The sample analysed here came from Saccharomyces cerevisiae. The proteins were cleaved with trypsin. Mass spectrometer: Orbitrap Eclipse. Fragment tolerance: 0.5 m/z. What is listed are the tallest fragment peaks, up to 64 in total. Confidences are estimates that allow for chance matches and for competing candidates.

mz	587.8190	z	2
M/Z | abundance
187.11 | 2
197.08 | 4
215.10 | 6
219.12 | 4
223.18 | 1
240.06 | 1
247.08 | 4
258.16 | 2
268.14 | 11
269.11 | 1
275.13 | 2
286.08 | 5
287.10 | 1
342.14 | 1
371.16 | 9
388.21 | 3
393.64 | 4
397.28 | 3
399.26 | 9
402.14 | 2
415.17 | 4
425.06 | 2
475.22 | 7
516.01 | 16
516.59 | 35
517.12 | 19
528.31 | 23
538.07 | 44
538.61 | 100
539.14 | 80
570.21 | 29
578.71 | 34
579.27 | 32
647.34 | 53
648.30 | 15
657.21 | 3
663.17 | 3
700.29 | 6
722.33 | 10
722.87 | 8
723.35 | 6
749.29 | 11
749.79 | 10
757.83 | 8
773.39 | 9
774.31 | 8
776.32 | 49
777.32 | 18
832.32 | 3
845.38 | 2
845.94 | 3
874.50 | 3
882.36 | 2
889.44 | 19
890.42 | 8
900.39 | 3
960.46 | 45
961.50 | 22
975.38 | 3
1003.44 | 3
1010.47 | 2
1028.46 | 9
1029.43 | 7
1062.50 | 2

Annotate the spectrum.
y_2 275.13
y_3 388.21
y_4 475.22
y_6 647.34
y_7 776.32
y_8 889.44
y_9 960.46
b_2 215.10
b_3 286.08
b_4 399.26
b_5 528.31
b_7 700.29
b_9 900.39
b_10 1028.46
b_2-18 197.08
b_3-18 268.14
b_9-18 882.36
b_10-18 1010.47
a_2 187.11
y_3-17 or a_4 371.16
precursor-18(2+) 578.71
y_6 13C 648.30
y_7 13C 777.32
y_8 13C 890.42
y_9 13C 961.50
b_10 13C 1029.43

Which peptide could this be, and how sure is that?
- LTALEGDSLQK, near certain